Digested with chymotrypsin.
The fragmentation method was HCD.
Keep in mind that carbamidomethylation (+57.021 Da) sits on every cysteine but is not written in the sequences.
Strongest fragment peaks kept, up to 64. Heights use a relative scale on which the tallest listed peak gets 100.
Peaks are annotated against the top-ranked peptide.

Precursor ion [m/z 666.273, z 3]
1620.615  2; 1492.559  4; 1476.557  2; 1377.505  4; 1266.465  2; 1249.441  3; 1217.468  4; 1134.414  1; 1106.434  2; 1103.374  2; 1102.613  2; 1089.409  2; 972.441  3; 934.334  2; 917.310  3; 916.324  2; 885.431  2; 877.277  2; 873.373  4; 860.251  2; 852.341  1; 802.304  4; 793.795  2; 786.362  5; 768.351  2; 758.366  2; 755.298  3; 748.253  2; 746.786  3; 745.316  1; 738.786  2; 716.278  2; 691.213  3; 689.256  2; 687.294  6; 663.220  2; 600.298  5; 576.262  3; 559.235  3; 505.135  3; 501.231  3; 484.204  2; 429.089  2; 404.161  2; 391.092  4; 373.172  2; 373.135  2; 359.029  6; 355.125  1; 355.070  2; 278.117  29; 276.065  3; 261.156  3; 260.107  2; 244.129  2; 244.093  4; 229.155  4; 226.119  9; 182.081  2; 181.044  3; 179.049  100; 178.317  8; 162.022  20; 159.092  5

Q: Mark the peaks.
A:
y1 179.05
y2 278.12
b3 244.13
b4 404.16
b7 748.25
b8 934.33
b13 1492.56
b13++ 746.79
b14 1620.62
y2-H2O 260.11
b3-H2O 226.12
b8-H2O 916.32
b8-NH3 917.31
b10-NH3 1103.37
b14-NH3++ 802.30
internal DQ 244.09
internal CD 276.07
internal EDQ-H2O 355.13
internal EDQ 373.14
internal KED 373.17
internal CDD 391.09
internal KEDQ 501.23
internal CDDN 505.14
imm. W 159.09

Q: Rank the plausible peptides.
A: GSVCDDNWGEKEDQVVC (0.99)

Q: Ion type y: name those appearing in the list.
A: y1 and y2.

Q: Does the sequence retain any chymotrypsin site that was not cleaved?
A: After W8; 1 in total.